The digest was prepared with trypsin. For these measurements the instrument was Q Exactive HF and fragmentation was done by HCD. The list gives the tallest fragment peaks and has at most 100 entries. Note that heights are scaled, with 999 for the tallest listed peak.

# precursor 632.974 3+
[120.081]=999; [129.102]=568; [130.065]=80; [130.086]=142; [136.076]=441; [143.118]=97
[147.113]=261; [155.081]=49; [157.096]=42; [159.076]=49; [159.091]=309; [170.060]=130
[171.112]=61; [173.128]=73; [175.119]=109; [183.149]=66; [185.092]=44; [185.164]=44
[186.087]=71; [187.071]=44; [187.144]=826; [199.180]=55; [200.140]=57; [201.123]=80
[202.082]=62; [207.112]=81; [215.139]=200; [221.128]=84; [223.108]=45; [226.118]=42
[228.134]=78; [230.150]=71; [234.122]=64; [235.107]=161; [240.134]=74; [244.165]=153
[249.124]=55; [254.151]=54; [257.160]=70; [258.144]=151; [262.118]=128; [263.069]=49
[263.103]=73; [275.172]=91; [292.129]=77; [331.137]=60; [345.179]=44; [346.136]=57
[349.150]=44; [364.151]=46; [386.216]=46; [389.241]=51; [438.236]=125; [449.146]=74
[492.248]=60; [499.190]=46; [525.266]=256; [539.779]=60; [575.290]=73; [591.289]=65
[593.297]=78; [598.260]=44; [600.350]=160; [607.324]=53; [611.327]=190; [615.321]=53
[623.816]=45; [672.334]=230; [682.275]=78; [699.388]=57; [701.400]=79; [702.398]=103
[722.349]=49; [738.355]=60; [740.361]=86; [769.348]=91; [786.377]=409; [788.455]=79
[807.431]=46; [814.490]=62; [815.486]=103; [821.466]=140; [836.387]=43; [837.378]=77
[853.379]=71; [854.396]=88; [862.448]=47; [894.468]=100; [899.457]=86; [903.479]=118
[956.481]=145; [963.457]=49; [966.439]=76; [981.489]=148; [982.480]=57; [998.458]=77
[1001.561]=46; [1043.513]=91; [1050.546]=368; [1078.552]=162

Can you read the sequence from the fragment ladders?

The precursor ion (m/z 632.974, charge 3+) has a neutral mass of 1895.900 Da.

In the y series, reading runs from the C-terminus and begins at water plus a proton (19.018):
y1 147.113: +128.095 = K
y2 275.172: +128.059 = Q
y3 438.236: +163.064 = Y
y4 525.266: +87.030 = S
y5 672.334: +147.068 = F
y6 786.377: +114.043 = N
y7 899.457: +113.080 = L/I
y8 956.481: +57.024 = G
y9 1043.513: +87.032 = S
Remaining mass between the last y ion and MH+: 853.39 = a gap, left open

b ladder as read from the N-terminus, with a proton (1.007) as the base:
b2 230.150: +229.143 = a mass that would fit K + T
b3 345.179: +115.029 = D
b4 492.248: +147.069 = F
b5 593.297: +101.049 = T
b6 740.361: +147.064 = F
b7 854.396: +114.035 = N
b9 998.458: +144.062 = a mass that would fit G + S

Partial sequence: <229.143>DFTFNSGLNFSYQK. Each L may be isoleucine.

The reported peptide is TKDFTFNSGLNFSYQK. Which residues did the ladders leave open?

TK accounts for the 229.143 gap (calc. 229.143).
Its calculated mass is 1895.905 Da, and the precursor gives 1895.900.

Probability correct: 99%
Assignments:
| m/z | ion |
|---|---|
| 120.08 | F immonium |
| 129.10 | y1-H2O |
| 136.08 | Y immonium |
| 786.38 | y6 |
| 147.11 | y1 |
| 525.27 | y4 |
| 672.33 | y5 |
| 258.14 | y2-NH3 |
| 956.48 | y8 |
| 130.09 | y1-NH3 |
| 438.24 | y3 |
| 1043.51 | y9 |
| 769.35 | y6-NH3 |
| 275.17 | y2 |
| 854.40 | b7 |
| 740.36 | b6 |
| 899.46 | y7 |
| 593.30 | b5 |
| 837.38 | b7-NH3 |
| 998.46 | b9 |
| 575.29 | b5-H2O |
| 230.15 | b2 |
| 257.16 | y2-H2O |
| 492.25 | b4 |
| 722.35 | b6-H2O |
| 364.15 | int. DFT |
| 349.15 | int. FNS |
| 345.18 | b3 |
| 836.39 | b7-H2O |